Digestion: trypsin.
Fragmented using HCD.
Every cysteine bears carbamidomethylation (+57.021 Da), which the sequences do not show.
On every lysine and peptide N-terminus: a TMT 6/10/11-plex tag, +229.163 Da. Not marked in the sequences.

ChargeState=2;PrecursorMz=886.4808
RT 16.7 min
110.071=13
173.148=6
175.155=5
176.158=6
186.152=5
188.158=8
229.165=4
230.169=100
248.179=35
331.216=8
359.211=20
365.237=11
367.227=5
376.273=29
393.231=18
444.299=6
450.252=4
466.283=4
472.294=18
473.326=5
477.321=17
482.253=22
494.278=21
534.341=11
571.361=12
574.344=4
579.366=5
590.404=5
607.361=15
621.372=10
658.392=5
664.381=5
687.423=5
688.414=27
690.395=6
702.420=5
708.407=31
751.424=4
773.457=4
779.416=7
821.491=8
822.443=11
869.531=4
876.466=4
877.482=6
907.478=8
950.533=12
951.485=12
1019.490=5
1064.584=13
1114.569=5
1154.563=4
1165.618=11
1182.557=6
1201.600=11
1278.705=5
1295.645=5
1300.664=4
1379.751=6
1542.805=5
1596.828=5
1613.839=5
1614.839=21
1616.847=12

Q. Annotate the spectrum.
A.
376.273,y1 +K
477.321,y2 +T
590.404,y3 +I
1114.569,y8
1201.600,y9 +S
1300.664,y10 +V
359.211,b1 +E
472.294,b2 +L
571.361,b3 +V
658.392,b4 +S
1019.490,b8
1182.557,b9 +Y
1295.645,b10 +I
331.216,a1
444.299,a2
1154.563,a9
877.482,precursor-18(2+)
230.169,cleaved tag

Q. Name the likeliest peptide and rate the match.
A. ELVSGGSCYITK
Probability correct: 98%
Further peaks fit a co-eluting peptide: YTLTLENSSGTK [z=2] - b2 494.278, y3 534.341, b3 607.361, y4 621.372, b4 708.407, b5 821.491, y6 822.443, b6 950.533, y7 951.485, y9 1165.618, y10 1278.705, y11 1379.751